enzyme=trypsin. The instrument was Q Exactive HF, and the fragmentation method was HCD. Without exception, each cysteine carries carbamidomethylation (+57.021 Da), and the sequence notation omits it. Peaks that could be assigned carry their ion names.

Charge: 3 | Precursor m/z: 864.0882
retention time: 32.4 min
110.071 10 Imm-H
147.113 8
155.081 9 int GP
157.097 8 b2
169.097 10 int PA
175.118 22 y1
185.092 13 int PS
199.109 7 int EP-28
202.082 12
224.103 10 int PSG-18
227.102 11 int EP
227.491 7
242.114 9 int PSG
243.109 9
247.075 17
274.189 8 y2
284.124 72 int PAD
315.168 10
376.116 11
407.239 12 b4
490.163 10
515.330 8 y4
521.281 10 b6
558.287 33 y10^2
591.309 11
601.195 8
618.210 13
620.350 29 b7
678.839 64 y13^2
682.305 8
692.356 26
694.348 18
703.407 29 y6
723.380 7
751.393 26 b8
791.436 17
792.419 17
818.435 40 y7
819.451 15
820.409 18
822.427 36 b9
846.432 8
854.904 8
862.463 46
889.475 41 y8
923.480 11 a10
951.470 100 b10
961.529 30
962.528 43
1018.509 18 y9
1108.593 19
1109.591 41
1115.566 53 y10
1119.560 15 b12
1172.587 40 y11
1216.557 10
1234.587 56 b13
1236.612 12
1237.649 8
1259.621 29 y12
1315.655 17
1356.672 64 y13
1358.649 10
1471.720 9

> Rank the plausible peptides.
{"VGIHGGVMAEPADPSGPEADSTQIVR": 0.99}